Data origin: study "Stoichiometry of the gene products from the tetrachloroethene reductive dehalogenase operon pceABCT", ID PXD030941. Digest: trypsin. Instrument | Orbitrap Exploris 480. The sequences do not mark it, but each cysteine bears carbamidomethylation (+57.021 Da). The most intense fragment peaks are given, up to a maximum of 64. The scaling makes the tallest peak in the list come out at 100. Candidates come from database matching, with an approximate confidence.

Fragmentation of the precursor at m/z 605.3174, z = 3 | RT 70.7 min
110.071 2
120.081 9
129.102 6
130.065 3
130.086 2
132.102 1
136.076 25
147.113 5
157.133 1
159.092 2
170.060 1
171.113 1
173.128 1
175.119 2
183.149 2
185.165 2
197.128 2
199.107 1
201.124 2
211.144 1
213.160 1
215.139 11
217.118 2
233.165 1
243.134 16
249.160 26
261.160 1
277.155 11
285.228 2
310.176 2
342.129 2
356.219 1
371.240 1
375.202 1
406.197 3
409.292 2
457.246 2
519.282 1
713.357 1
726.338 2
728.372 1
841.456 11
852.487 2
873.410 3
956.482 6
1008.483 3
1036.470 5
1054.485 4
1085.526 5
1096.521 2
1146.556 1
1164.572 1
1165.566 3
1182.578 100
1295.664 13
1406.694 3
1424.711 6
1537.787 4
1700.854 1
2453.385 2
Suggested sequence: LYIEIPEDIRDFYK
Confidence: very strong, 99%
PTMs: none; Elemental formula: C86H128N18O25; Monoisotopic mass: 1812.9298 Da; Mass error: +0.3 ppm; Intensity explained: 83%; Cleavages seen: 12 of 13; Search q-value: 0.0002; Peptide ends: one end was not made by the enzyme; Order taken from the database: R10-D11
Assignments:
110.071 2 unknown
120.081 9 Imm-F
129.102 6 y1-H2O
130.065 3 unknown
130.086 2 y1-NH3
132.102 1 unknown
136.076 25 Imm-Y
147.113 5 y1
157.133 1 unknown
159.092 2 unknown
170.060 1 unknown
171.113 1 unknown
173.128 1 unknown
175.119 2 unknown
183.149 2 int(IP-CO)
185.165 2 unknown
197.128 2 unknown
199.107 1 unknown
201.124 2 unknown
211.144 1 int(IP)
213.160 1 unknown
215.139 11 int(IE-CO)
217.118 2 unknown
233.165 1 unknown
243.134 16 int(IE)
249.160 26 a2
261.160 1 unknown
277.155 11 b2
285.228 2 unknown
310.176 2 y2
342.129 2 int(PED)
356.219 1 int(IEI)
371.240 1 unknown
375.202 1 unknown
406.197 3 int(YIE)
409.292 2 unknown
457.246 2 y3
519.282 1 b4
713.357 1 unknown
726.338 2 int(PEDIRD)
728.372 1 y5
841.456 11 y6
852.487 2 unknown
873.410 3 unknown
956.482 6 y7
1008.483 3 unknown
1036.470 5 unknown
1054.485 4 unknown
1085.526 5 y8
1096.521 2 unknown
1146.556 1 unknown
1164.572 1 y9-H2O
1165.566 3 unknown
1182.578 100 y9
1295.664 13 y10
1406.694 3 y11-H2O
1424.711 6 y11
1537.787 4 y12
1700.854 1 y13
2453.385 2 unknown